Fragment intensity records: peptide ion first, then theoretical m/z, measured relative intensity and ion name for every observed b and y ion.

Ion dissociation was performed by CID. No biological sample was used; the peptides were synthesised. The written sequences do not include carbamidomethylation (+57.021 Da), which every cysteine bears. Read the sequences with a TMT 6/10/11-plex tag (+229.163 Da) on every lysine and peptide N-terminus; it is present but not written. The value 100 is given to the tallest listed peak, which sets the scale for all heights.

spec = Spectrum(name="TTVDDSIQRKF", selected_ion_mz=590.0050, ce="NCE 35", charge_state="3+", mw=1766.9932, mz_array=[331.22, 404.26, 432.27, 460.80, 504.31, 523.34, 531.33, 561.83, 623.34, 646.36, 668.87, 719.40, 761.39, 801.96, 807.50, 848.42, 961.50], intensity_array=[1.0, 1.0, 2.0, 2.0, 100.0, 6.0, 3.0, 52.0, 2.0, 23.0, 1.0, 6.0, 38.0, 1.0, 17.0, 5.0, 1.0], ion=["b1", "y4^2+", "b2", "y5^2+", "y6^2+", "y2", "b3", "y7^2+", "b9^2+", "b4", "y9^2+", "y10^2+", "b5", "b10^2+", "y4", "b6", "b7"])

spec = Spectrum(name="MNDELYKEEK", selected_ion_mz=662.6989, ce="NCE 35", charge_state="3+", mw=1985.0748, mz_array=[361.21, 376.28, 475.25, 496.31, 505.32, 577.84, 590.28, 634.36, 676.87, 698.91, 719.32, 741.39, 756.42, 805.91, 813.44, 832.41, 991.62, 995.47, 1154.68], intensity_array=[6.0, 16.0, 5.0, 12.0, 17.0, 16.0, 65.0, 46.0, 15.0, 100.0, 18.0, 26.0, 6.0, 20.0, 25.0, 9.0, 4.0, 5.0, 2.0], ion=["b1", "y1", "b2", "y4^2+", "y2", "y5^2+", "b3", "y3", "b7^2+", "y7^2+", "b4", "b8^2+", "y8^2+", "b9^2+", "y9^2+", "b5", "y4", "b6", "y5"])

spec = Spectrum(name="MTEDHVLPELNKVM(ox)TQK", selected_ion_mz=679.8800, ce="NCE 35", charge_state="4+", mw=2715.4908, mz_array=[376.28, 422.20, 471.73, 528.27, 554.66, 591.30, 592.35, 604.88, 605.38, 622.68, 641.32, 655.70, 661.90, 671.06, 697.86, 706.33, 709.41, 718.44, 752.42, 754.88, 781.08, 782.96, 831.49, 843.39, 851.49, 888.03, 937.56, 942.46, 1055.54, 1056.57], intensity_array=[2.0, 43.0, 26.0, 32.0, 16.0, 3.0, 3.0, 2.0, 2.0, 2.0, 2.0, 3.0, 5.0, 2.0, 1.0, 9.0, 2.0, 3.0, 2.0, 1.0, 1.0, 3.0, 100.0, 5.0, 1.0, 27.0, 4.0, 3.0, 4.0, 2.0], ion=["y1", "b5^2+", "b6^2+", "b7^2+", "y10^3+", "b3", "y11^3+", "y6^2+", "y3", "b12^3+", "b9^2+", "b13^3+", "y7^2+", "y13^3+", "b10^2+", "b4", "y14^3+", "y8^2+", "y4", "b11^2+", "b16^3+", "y9^2+", "y10^2+", "b5", "y5", "y11^2+", "y12^2+", "b6", "b7", "b14^2+"])

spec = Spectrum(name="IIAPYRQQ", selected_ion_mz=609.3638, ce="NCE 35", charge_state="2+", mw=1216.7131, mz_array=[275.14, 343.25, 431.24, 456.34, 472.30, 527.38, 536.33, 594.30, 624.43, 691.35, 762.39, 787.49, 875.47, 943.59, 1071.65], intensity_array=[2.0, 67.0, 4.0, 58.0, 47.0, 82.0, 50.0, 3.0, 3.0, 58.0, 58.0, 21.0, 100.0, 6.0, 2.0], ion=["y2", "b1", "y3", "b2", "b6^2+", "b3", "b7^2+", "y4", "b4", "y5", "y6", "b5", "y7", "b6", "b7"])